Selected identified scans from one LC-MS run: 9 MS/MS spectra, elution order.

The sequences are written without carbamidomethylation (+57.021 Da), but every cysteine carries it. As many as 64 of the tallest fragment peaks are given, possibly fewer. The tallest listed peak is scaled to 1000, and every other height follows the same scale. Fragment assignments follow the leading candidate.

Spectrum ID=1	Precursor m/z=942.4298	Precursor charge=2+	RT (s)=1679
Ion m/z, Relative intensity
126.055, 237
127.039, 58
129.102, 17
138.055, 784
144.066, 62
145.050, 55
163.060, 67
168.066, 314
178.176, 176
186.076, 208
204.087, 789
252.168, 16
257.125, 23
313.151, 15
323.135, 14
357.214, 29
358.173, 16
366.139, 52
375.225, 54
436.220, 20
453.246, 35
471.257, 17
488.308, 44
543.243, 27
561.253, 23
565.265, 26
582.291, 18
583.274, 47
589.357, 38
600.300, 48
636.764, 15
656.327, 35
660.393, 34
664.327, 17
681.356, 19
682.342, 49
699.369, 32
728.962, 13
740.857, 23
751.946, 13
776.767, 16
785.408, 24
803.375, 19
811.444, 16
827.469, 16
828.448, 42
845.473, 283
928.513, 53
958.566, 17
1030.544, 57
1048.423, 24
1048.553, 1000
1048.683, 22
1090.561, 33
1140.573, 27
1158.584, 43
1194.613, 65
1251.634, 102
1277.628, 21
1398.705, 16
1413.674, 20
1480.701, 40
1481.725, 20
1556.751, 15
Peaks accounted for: {"129.102": "y(1)-H2O", "138.055": "oxonium HexNAc fragment", "144.066": "oxonium HexNAc fragment", "168.066": "oxonium HexNAc-2H2O", "186.076": "oxonium HexNAc-H2O", "204.087": "oxonium HexNAc", "257.125": "b(3)", "357.214": "y(3)-H2O", "358.173": "b(4)", "366.139": "oxonium HexHexNAc", "375.225": "y(3)", "453.246": "b(5)-H2O", "471.257": "b(5)", "488.308": "y(4)", "582.291": "b(6)-H2O", "583.274": "b(6)-NH3", "589.357": "y(5)", "600.300": "b(6)", "660.393": "y(6)", "681.356": "b(7)-H2O", "682.342": "b(7)-NH3", "699.369": "b(7)", "845.473": "Y0", "1048.553": "Y1", "1194.613": "Y1+Fuc", "1251.634": "Y2"}
Putative peptide: AN[+1038.3751]ATIEVK
Confidence in the match: 90%
Alternative assignments: none
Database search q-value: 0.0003; Neutral mass: 1882.845 Da

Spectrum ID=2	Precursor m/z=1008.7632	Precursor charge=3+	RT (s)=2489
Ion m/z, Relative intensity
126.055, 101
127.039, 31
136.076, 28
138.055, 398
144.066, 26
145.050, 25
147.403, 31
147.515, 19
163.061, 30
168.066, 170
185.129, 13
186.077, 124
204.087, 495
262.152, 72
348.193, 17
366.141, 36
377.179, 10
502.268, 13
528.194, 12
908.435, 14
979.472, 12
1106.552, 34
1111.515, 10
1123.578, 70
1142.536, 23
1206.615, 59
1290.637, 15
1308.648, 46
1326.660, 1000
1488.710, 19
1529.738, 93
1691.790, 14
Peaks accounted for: {"136.076": "imm. Y", "138.055": "oxonium HexNAc fragment", "144.066": "oxonium HexNAc fragment", "168.066": "oxonium HexNAc-2H2O", "185.129": "b(2)", "186.077": "oxonium HexNAc-H2O", "204.087": "oxonium HexNAc", "262.152": "y(2)", "348.193": "b(3)", "366.141": "oxonium HexHexNAc", "377.179": "y(3)", "502.268": "b(5)-H2O", "528.194": "oxonium Hex2HexNAc", "1123.578": "Y0", "1326.660": "Y1", "1529.738": "Y2", "1691.790": "Y3"}
Putative peptide: LAYATINDSR with an N-glycan of about 1899 Da, composition not settled, taking the precursor as the M+2 isotope peak
Confidence in the match: 90%
Alternative assignments: none
Neutral mass: 3023.268 Da

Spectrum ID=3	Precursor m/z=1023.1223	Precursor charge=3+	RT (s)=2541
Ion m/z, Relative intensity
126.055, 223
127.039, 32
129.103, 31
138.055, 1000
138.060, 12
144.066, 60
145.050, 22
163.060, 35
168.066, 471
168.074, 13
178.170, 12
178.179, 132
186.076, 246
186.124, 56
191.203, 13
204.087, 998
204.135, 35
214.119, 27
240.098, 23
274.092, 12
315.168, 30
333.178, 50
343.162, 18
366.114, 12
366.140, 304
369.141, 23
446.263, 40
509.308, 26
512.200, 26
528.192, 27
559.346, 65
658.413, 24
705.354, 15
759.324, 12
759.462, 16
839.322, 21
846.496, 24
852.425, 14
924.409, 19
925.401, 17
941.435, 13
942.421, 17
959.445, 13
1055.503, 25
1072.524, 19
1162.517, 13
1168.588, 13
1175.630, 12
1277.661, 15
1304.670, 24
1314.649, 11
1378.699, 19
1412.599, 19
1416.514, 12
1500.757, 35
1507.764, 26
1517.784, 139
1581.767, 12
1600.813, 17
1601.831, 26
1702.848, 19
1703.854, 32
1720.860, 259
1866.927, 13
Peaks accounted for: {"129.103": "y(1)-H2O", "138.055": "oxonium HexNAc fragment", "144.066": "oxonium HexNAc fragment", "168.066": "oxonium HexNAc-2H2O", "186.076": "oxonium HexNAc-H2O", "186.124": "a(2)", "204.087": "oxonium HexNAc", "204.135": "y(2)", "214.119": "b(2)", "315.168": "a(3)", "333.178": "y(3)", "343.162": "b(3)", "366.140": "oxonium HexHexNAc", "446.263": "y(4)", "512.200": "oxonium HexHexNAcFuc", "528.192": "oxonium Hex2HexNAc", "559.346": "y(5)", "658.413": "y(6)", "759.324": "b(7)", "759.462": "y(7)", "846.496": "y(8)", "941.435": "b(9)-H2O", "942.421": "b(9)-NH3", "959.445": "b(9)", "1055.503": "b(10)-NH3", "1072.524": "b(10)", "1168.588": "b(11)-NH3", "1175.630": "y(11)", "1304.670": "y(12)", "1314.649": "b(12)", "1517.784": "Y0", "1720.860": "Y1", "1866.927": "Y1+Fuc"}
Putative peptide: NVETNNSTVLIEGK plus an N-glycan near 1550 Da; its composition is open
Confidence in the match: 90%
Alternative assignments: none
Neutral mass: 3066.345 Da

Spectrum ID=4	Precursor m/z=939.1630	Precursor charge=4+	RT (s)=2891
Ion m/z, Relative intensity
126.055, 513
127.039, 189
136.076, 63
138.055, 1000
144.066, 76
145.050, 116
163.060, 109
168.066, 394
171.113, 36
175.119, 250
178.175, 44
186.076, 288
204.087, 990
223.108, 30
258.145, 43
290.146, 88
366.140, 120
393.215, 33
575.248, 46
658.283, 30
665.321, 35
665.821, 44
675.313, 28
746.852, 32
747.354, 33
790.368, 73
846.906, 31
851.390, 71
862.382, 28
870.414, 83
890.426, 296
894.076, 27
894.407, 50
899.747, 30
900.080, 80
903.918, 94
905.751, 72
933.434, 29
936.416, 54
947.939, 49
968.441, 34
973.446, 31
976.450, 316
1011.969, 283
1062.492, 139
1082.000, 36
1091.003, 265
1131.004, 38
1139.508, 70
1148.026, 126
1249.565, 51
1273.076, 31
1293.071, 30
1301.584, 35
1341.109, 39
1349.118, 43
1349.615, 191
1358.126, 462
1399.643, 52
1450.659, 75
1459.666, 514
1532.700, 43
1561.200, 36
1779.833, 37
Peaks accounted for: {"136.076": "imm. Y", "138.055": "oxonium HexNAc fragment", "144.066": "oxonium HexNAc fragment", "168.066": "oxonium HexNAc-2H2O", "171.113": "b(2)", "175.119": "y(1)", "186.076": "oxonium HexNAc-H2O", "204.087": "oxonium HexNAc", "258.145": "b(3)", "290.146": "y(2)", "366.140": "oxonium HexHexNAc", "575.248": "b(6)-NH3", "665.321": "y(11)^2+", "665.821": "y(11)^2+ isotope", "746.852": "y(12)^2+", "747.354": "y(12)^2+ isotope", "790.368": "y(13)^2+", "846.906": "y(14)^2+", "851.390": "y(7)", "890.426": "y(15)^2+", "905.751": "Y0^3+", "936.416": "b(10)", "947.939": "y(16)^2+", "973.446": "Y1^3+", "976.450": "y(17)^2+", "1011.969": "y(18)^2+", "1062.492": "y(19)^2+", "1082.000": "y(20)-H2O^2+", "1091.003": "y(20)^2+", "1139.508": "y(21)-NH3^2+", "1148.026": "y(21)^2+", "1273.076": "y(23)^2+", "1293.071": "y(24)-NH3^2+", "1301.584": "y(24)^2+", "1358.126": "Y0^2+", "1459.666": "Y1^2+", "1532.700": "Y1+Fuc^2+", "1561.200": "Y2^2+", "1779.833": "y(15)"}
Putative peptide: IGSYN[+1038.3751]GTAGDSLSYHQGRPFSTEDR
Confidence in the match: 90%
Alternative assignments: none
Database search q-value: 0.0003; Neutral mass: 3752.623 Da

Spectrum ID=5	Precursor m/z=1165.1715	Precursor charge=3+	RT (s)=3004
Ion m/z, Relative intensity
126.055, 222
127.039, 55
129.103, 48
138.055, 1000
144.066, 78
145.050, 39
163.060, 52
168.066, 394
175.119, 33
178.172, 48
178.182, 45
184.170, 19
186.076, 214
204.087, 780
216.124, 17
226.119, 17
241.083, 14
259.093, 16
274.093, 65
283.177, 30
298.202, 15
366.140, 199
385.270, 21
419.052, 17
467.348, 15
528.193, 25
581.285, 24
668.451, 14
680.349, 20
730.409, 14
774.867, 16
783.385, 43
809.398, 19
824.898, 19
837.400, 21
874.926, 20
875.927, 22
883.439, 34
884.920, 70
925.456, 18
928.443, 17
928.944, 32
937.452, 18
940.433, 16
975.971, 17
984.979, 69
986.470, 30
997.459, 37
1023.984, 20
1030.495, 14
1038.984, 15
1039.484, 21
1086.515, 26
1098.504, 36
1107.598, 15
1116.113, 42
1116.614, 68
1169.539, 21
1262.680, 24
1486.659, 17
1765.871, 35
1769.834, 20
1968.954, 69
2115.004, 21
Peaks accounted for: {"138.055": "oxonium HexNAc fragment", "144.066": "oxonium HexNAc fragment", "168.066": "oxonium HexNAc-2H2O", "175.119": "y(1)", "186.076": "oxonium HexNAc-H2O", "204.087": "oxonium HexNAc", "283.177": "int(PGK)", "366.140": "oxonium HexHexNAc", "528.193": "oxonium Hex2HexNAc", "581.285": "y(4)", "680.349": "y(5)", "774.867": "y(14)-NH3^2+", "783.385": "y(14)^2+", "809.398": "y(6)", "883.439": "Y0^2+", "940.433": "y(7)", "984.979": "Y1^2+", "997.459": "y(8)", "1086.515": "b(11)", "1098.504": "y(9)", "1169.539": "y(10)", "1765.871": "Y0", "1968.954": "Y1", "2115.004": "Y1+Fuc"}
Putative peptide: ISPGKNATGMEVGWYR carrying about 1728 Da of N-glycan of unsettled composition
Confidence in the match: 90%
Alternative assignments: none
Neutral mass: 3492.493 Da

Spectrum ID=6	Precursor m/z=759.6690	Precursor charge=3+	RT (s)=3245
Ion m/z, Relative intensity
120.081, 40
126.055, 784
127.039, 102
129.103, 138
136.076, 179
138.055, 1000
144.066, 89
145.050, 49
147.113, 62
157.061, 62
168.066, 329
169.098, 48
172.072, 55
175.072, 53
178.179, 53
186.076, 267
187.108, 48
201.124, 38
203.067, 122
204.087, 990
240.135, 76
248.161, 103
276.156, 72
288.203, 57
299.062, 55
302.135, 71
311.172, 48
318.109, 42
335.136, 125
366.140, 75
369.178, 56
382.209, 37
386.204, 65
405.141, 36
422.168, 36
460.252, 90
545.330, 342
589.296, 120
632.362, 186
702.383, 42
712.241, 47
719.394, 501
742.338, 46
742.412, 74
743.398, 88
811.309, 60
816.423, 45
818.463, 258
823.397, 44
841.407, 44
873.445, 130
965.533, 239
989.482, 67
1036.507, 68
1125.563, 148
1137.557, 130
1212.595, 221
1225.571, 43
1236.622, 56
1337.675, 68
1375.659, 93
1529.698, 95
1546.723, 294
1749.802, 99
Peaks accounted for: {"120.081": "imm. F", "129.103": "y(1)-H2O", "136.076": "imm. Y", "138.055": "oxonium HexNAc fragment", "144.066": "oxonium HexNAc fragment", "147.113": "y(1)", "157.061": "int(SS-H2O)", "168.066": "oxonium HexNAc-2H2O", "169.098": "int(VS-H2O)", "172.072": "b(2)", "175.072": "int(SS)", "186.076": "oxonium HexNAc-H2O", "187.108": "int(VS)", "201.124": "int(SI)", "204.087": "oxonium HexNAc", "248.161": "y(2)", "318.109": "b(3)-NH3", "335.136": "b(3)", "366.140": "oxonium HexHexNAc", "405.141": "b(4)-NH3", "422.168": "b(4)", "545.330": "y(5)", "632.362": "y(6)", "712.241": "b(6)-NH3", "719.394": "y(7)", "811.309": "b(7)-NH3", "818.463": "y(8)", "965.533": "y(9)", "1125.563": "y(10)", "1212.595": "y(11)", "1375.659": "y(12)", "1546.723": "Y0", "1749.802": "Y1"}
Putative peptide: GN[+730.2644]YSCFVSSPSITK
Confidence in the match: 90%
Alternative assignments: none
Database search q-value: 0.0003; Neutral mass: 2275.985 Da

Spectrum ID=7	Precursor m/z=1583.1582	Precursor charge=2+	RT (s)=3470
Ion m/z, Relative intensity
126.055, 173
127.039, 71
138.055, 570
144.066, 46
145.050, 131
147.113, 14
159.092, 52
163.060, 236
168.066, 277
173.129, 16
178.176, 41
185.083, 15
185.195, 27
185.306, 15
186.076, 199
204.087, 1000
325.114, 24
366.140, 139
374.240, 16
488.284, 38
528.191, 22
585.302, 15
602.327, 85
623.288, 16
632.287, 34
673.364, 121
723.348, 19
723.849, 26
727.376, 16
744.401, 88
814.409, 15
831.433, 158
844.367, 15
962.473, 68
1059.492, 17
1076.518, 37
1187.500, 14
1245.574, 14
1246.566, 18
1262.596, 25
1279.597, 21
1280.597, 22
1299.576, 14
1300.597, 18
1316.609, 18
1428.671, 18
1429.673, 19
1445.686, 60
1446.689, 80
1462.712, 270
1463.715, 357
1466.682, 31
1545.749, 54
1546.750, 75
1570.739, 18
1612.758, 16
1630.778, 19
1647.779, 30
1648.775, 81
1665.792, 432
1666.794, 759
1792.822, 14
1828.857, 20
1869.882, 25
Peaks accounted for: {"138.055": "oxonium HexNAc fragment", "144.066": "oxonium HexNAc fragment", "147.113": "y(1)", "159.092": "imm. W", "168.066": "oxonium HexNAc-2H2O", "173.129": "a(2)", "186.076": "oxonium HexNAc-H2O", "204.087": "oxonium HexNAc", "366.140": "oxonium HexHexNAc", "374.240": "y(3)", "488.284": "y(4)", "528.191": "oxonium Hex2HexNAc", "585.302": "y(5)-NH3", "602.327": "y(5)", "623.288": "y(11)-NH3^2+", "632.287": "b(5)", "673.364": "y(6)", "727.376": "y(7)-NH3", "744.401": "y(7)", "814.409": "y(8)-NH3", "831.433": "y(8)", "844.367": "b(8)-NH3", "962.473": "y(9)", "1059.492": "y(10)-NH3", "1076.518": "y(10)", "1245.574": "y(11)-NH3", "1262.596": "y(11)", "1299.576": "b(12)-NH3", "1316.609": "b(12)", "1462.712": "Y0", "1463.715": "Y0 isotope", "1665.792": "Y1", "1666.794": "Y1 isotope"}
Putative peptide: SLWN[+1702.5813]MSAANNNIK
Confidence in the match: 90%
Alternative assignments: none
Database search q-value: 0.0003; Neutral mass: 3164.302 Da

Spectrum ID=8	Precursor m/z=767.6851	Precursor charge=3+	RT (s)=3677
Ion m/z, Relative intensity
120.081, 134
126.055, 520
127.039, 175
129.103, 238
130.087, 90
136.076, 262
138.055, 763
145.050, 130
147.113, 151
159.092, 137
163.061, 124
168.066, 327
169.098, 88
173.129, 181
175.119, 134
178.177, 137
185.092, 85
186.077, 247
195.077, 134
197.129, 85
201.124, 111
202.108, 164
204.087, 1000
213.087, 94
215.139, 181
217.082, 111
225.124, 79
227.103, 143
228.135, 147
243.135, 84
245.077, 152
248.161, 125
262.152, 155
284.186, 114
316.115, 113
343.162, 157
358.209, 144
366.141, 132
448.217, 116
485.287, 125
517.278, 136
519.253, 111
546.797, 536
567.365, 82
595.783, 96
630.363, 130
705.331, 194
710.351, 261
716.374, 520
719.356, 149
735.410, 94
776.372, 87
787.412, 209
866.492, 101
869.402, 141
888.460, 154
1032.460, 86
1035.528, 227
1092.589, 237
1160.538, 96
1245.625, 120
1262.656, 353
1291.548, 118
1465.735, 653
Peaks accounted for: {"120.081": "imm. F", "129.103": "y(1)-H2O", "130.087": "y(1)-NH3", "138.055": "oxonium HexNAc fragment", "147.113": "y(1)", "168.066": "oxonium HexNAc-2H2O", "169.098": "int(AP)", "186.077": "oxonium HexNAc-H2O", "204.087": "oxonium HexNAc", "228.135": "b(2)", "358.209": "y(3)", "366.141": "oxonium HexHexNAc", "716.374": "y(6)", "787.412": "y(7)", "888.460": "y(8)", "1035.528": "y(9)", "1262.656": "Y0", "1465.735": "Y1"}
Putative peptide: INFTAPFNPNK plus an N-glycan near 1038 Da; its composition is open
Confidence in the match: 90%
Alternative assignments: none
Neutral mass: 2300.033 Da

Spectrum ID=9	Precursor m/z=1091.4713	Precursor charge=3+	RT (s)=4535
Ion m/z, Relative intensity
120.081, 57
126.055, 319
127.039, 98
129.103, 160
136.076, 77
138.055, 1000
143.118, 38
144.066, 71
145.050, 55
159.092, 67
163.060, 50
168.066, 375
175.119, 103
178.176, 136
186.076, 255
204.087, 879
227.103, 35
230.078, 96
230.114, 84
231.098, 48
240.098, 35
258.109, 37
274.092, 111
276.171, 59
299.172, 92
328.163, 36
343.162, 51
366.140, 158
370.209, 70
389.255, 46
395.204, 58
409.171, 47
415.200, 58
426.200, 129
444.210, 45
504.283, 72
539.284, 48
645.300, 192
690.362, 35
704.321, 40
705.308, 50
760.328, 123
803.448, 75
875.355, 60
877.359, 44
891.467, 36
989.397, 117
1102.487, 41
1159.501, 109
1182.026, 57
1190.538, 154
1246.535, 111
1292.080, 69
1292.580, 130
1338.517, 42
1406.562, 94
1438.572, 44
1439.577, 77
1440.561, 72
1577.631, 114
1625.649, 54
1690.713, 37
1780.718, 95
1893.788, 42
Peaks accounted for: {"120.081": "imm. F", "136.076": "imm. Y", "138.055": "oxonium HexNAc fragment", "144.066": "oxonium HexNAc fragment", "159.092": "imm. W", "168.066": "oxonium HexNAc-2H2O", "175.119": "y(1)", "186.076": "oxonium HexNAc-H2O", "204.087": "oxonium HexNAc", "230.078": "int(ND)", "276.171": "b(2)", "343.162": "int(LND)", "366.140": "oxonium HexHexNAc", "389.255": "b(3)", "395.204": "y(3)", "415.200": "int(LDW)", "504.283": "b(4)", "645.300": "y(5)", "690.362": "b(5)", "760.328": "y(6)", "803.448": "b(6)", "875.355": "y(7)", "989.397": "y(8)", "1102.487": "y(9)", "1159.501": "y(10)", "1190.538": "Y0^2+", "1246.535": "y(11)", "1292.080": "Y1^2+", "1292.580": "Y1^2+ isotope", "1406.562": "y(12)", "1577.631": "y(14)", "1690.713": "y(15)"}
Putative peptide: FKLDWLGNCSGLNDDSYGYR with an N-glycan of about 892 Da, composition not settled
Confidence in the match: 90%
Alternative assignments: none
Neutral mass: 3271.392 Da

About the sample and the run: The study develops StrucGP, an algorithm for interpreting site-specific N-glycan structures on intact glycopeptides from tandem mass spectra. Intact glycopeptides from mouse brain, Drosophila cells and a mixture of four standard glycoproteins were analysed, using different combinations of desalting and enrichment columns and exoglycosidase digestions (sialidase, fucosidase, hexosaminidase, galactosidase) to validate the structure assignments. Sample conditions: organism: Mus musculus; material: brain; treatment: hexosaminidase. Protease for the digest: trypsin. Run on Orbitrap Fusion Lumos, fragmented with HCD.